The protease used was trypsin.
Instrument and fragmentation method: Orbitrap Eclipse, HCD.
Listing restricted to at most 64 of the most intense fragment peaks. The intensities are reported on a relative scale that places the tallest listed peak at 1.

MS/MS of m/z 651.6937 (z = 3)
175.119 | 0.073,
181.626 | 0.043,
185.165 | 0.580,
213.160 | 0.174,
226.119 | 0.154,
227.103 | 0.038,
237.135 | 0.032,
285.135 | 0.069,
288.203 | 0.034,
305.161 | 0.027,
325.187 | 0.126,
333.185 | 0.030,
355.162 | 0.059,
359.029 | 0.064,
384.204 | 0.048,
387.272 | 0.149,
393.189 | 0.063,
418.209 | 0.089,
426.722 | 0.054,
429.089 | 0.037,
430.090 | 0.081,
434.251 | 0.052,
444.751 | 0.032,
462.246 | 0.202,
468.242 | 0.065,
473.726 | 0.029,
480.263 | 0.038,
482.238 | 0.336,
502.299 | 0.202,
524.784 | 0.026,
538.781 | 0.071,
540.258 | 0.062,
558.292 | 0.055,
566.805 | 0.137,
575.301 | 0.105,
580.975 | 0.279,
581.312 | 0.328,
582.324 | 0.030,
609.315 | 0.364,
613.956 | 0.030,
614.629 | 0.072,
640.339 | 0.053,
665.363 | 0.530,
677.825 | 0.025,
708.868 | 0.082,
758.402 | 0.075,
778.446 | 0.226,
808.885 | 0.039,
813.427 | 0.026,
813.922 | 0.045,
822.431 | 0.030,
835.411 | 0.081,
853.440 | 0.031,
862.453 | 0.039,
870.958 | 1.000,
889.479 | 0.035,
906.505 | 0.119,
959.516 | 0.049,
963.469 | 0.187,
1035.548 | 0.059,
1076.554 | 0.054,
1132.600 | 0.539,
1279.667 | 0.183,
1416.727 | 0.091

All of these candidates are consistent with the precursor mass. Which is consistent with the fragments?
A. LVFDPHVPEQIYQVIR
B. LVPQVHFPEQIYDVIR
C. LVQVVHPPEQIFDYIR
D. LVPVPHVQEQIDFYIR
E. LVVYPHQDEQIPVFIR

B

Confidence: 99%
Peak labels: 175.119 (y1); 185.165 (a2); 213.160 (b2); 226.119 (internal-PQ); 227.103 (internal-PE); 237.135 (internal-VH); 285.135 (internal-HF); 288.203 (y2); 325.187 (internal-VPQ); 333.185 (y5²⁺); 355.162 (internal-PEQ); 384.204 (internal-VHF); 387.272 (y3); 444.751 (y7-H2O²⁺); 462.246 (internal-PQVH); 468.242 (internal-PEQI); 502.299 (y4); 558.292 (y9-NH3²⁺); 566.805 (y9²⁺); 580.975 (y14³⁺); 581.312 (y14³⁺ isotope); 609.315 (internal-PQVHF); 640.339 (y10²⁺); 665.363 (y5); 708.868 (y11²⁺); 758.402 (y12²⁺); 778.446 (y6); 813.427 (y13-H2O²⁺); 813.922 (y13-NH3²⁺); 822.431 (y13²⁺); 870.958 (y14²⁺); 889.479 (y7-NH3); 906.505 (y7); 1035.548 (y8); 1132.600 (y9); 1279.667 (y10); 1416.727 (y11)